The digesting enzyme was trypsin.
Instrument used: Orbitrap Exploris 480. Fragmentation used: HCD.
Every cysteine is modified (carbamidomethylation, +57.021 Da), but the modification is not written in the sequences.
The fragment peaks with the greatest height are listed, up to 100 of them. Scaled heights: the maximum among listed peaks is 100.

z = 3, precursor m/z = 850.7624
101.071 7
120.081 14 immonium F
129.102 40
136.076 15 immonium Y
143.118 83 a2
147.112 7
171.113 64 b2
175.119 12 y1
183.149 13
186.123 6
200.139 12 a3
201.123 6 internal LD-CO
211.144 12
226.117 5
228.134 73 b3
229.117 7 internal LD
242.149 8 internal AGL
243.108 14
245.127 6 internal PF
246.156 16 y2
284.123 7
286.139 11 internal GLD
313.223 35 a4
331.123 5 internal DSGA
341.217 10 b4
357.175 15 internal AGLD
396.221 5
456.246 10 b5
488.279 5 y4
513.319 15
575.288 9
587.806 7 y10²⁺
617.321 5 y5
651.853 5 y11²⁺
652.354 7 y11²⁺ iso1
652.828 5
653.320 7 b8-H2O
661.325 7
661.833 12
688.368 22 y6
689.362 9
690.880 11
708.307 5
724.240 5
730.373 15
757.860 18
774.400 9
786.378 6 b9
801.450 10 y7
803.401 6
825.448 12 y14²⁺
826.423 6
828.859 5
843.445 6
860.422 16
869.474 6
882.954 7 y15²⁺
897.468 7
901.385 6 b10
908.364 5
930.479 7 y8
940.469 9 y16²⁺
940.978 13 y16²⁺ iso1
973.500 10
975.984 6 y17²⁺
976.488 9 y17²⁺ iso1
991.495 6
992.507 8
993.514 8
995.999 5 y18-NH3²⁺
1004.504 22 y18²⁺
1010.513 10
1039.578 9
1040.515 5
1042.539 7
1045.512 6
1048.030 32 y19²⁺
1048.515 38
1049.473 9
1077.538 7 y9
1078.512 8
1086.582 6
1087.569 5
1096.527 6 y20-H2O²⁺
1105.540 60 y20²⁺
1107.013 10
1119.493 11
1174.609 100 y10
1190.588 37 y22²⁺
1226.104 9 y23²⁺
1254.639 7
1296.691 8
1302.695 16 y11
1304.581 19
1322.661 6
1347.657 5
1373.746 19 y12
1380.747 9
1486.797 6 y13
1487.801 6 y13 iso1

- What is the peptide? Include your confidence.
  VAGLDSGADDYLAKPFEIAELEAR - 99%

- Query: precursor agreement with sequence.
  Expected m/z 850.7623; deviation +0.2 ppm.

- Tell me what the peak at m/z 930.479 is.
  m/z 930.479, ion y8, the last 8 residues (EIAELEAR), charge 1+.